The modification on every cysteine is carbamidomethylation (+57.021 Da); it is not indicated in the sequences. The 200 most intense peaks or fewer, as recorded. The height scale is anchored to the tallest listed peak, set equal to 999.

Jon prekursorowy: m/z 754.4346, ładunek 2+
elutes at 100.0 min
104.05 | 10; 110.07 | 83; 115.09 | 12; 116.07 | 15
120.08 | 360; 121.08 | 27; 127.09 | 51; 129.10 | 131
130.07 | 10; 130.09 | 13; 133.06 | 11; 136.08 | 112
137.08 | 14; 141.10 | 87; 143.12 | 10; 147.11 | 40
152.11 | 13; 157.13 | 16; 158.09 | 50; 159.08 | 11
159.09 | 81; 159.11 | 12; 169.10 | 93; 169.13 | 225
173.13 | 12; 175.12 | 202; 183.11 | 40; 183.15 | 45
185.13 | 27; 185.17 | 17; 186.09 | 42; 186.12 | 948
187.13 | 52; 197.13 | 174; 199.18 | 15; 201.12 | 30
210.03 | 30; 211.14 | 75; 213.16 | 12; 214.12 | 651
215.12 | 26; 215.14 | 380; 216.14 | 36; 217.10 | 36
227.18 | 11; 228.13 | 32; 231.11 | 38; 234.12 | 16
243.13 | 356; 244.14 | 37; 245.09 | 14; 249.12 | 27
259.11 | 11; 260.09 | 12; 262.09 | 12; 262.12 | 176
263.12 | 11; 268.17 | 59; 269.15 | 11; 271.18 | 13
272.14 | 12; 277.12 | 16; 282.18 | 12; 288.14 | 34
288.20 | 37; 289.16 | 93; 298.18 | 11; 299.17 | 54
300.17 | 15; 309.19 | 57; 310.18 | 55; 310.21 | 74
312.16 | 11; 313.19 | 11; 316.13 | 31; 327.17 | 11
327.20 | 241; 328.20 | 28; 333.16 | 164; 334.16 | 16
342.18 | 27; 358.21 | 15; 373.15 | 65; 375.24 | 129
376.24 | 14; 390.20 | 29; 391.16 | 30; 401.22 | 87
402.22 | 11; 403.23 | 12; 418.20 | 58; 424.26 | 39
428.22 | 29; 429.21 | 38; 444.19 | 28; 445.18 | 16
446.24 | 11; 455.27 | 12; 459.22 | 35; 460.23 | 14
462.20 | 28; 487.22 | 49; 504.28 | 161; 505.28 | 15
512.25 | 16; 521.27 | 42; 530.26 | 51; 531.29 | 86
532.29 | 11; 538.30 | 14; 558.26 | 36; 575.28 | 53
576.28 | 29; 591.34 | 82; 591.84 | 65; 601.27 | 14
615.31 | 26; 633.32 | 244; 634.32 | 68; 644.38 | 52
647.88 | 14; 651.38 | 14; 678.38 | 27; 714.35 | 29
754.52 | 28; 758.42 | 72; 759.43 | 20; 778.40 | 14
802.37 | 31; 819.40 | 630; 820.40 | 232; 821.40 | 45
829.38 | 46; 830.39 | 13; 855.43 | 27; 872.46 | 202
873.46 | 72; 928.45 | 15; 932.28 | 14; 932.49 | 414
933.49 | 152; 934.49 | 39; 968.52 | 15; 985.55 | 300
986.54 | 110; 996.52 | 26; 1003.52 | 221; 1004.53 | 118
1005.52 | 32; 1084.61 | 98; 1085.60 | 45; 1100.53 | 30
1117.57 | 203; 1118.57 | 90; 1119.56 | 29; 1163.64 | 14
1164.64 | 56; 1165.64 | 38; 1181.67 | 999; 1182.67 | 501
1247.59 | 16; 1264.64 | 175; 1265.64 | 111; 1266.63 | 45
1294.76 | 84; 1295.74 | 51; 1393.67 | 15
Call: NVLPVLNNLLENR
P(correct): 0.99
PTMs: none; Molecular formula: C66H114N20O20; Calculated monoisotopic mass: 1506.8518 Da; Precursor error: +1.9 ppm; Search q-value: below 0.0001; Stretches of unproven order: N1-V2
What each peak is:
158.09  y1-NH3
169.13  int(PV-CO)
175.12  y1
183.15  int(LP-CO)
185.17  int(VL-CO)
186.12  a2
187.13  a2 M+1
197.13  int(PV)
199.18  int(LL-CO)
211.14  int(LP)
213.16  int(VL)
214.12  b2
215.12  b2 M+1
227.18  int(LL)
228.13  int(LN)
272.14  y2-NH3
289.16  y2
309.19  b3-H2O
310.18  b3-NH3
310.21  int(VLP)
327.20  b3
328.20  b3 M+1
342.18  int(LNN)
418.20  y3
424.26  b4
428.22  y7-NH3++
455.27  int(LNNL)
531.29  y4
532.29  y4 M+1
538.30  int(PVLNN)
591.34  y10++
644.38  y5
647.88  y11++
651.38  int(PVLNNL)
758.42  y6
759.43  y6 M+1
855.43  y7-NH3
872.46  y7
873.46  y7 M+1
968.52  y8-NH3
985.55  y8
986.54  y8 M+1
1084.61  y9
1163.64  y10-H2O
1164.64  y10-NH3
1165.64  y10-NH3 M+1
1181.67  y10
1182.67  y10 M+1
1294.76  y11
Probable second peptide in the scan: LEFNALWEESLR (2+), giving b2 243.13, y2 288.20, y3 375.24, b3 390.20, y4 504.28, b5 575.28, y5 633.32, y6 819.40, y7 932.49, y8 1003.52, y9 1117.57, y10 1264.64, y11 1393.67

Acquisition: Proteins were cut into peptides with trypsin. Run on Q Exactive.